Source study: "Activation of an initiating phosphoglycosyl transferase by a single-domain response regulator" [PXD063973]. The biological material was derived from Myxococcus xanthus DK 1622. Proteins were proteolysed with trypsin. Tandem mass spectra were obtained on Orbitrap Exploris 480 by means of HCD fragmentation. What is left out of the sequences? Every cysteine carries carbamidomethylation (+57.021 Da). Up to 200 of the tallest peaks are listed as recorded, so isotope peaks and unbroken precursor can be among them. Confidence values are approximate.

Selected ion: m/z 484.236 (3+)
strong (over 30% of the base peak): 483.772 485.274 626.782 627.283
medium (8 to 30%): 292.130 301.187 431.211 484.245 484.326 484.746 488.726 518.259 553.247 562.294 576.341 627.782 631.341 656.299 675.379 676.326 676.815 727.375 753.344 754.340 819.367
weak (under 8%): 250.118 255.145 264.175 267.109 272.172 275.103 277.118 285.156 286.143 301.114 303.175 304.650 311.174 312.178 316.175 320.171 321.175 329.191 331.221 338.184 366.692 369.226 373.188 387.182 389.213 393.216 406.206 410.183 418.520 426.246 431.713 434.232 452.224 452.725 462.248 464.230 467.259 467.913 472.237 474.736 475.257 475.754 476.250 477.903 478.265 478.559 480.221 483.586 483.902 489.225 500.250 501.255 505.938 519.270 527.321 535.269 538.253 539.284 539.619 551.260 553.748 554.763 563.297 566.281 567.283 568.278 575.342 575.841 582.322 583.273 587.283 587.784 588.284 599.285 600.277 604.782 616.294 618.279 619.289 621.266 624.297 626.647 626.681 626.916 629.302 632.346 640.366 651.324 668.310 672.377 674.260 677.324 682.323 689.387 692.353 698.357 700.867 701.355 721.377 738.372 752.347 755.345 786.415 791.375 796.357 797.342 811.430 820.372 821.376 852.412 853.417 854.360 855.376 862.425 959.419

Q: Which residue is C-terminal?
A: Arginine, i.e. R.

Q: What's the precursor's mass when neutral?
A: Mass (neutral) 1449.686 Da, computed as (m/z − 1.00728) × 3.

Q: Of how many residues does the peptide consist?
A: Residue count: 12.

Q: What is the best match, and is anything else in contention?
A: VVFEDEQSGERR
Assignment confidence: 99%

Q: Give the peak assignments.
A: 331.221 y2, 366.692 y6++, 431.211 y7++, 431.713 y7++ isotope, 475.257 b4, 478.559 parent-NH3+++, 480.221 y8-NH3++, 488.726 y8++, 489.225 y8++ isotope, 553.247 y9++, 553.748 y9++ isotope, 587.283 y5-NH3, 588.284 y5-NH3 isotope, 618.279 y10-NH3++, 626.782 y10++, 627.283 y10++ isotope, 627.782 y10++ 2nd isotope, 676.326 y11++, 959.419 y8-NH3

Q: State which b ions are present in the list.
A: b4.

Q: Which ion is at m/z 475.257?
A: mz=475.257; ion=b4; description=the first 4 residues (VVFE), charge 1+

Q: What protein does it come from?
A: Regulator of nucleoside diphosphate kinase (rnk, Q1D5H4), residues 62 to 73.